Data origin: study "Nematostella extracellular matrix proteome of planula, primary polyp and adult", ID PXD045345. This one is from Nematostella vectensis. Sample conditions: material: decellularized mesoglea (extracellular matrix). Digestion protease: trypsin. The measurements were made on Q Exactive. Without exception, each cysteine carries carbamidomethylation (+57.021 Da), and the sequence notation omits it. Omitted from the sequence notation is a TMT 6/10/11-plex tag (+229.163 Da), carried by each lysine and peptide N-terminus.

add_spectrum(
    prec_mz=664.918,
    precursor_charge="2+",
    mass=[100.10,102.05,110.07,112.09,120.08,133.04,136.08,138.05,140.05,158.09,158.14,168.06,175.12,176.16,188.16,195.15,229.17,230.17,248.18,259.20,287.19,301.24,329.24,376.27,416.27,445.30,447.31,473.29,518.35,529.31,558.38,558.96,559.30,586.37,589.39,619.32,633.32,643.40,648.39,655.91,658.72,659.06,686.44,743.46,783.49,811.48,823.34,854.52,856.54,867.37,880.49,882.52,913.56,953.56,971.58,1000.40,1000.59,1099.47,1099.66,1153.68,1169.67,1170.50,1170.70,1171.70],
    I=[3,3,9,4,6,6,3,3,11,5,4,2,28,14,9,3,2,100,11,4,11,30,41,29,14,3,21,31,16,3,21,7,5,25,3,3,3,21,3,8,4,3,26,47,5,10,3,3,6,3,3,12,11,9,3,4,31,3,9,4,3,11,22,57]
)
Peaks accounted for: y1 +K = 376.27, y2 +A = 447.31, y3 +A = 518.35, y4 +A = 589.39, y5 +P = 686.44, y6 +G = 743.46, y7 +I = 856.54, y8 +G = 913.56, y9 +S = 1000.59, b1 +V = 329.24, b2 +S = 416.27, b3 +G = 473.29, b4 +I = 586.37, b5 +G = 643.40, b7 +PA = 811.48, b8 +A = 882.52, b9 +A = 953.56, a1 = 301.24, a3 = 445.30, a4 = 558.38, a7 = 783.49, a8 = 854.52, precursor-18^2+ = 655.91, cleaved tag = 230.17
First choice: VSGIGPAAAK
Chance of being right: 99%
Competing matches: -
Mods: only the fixed ones
Chemical formula: C54[13C]8H107N13[15N]2O16
Calculated monoisotopic mass: 1327.8229 Da
Share of listed intensity explained: 64%
Cleavages seen: 9 of 9
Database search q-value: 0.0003
Neutral mass: 1327.821 Da
Stretches of unproven order: none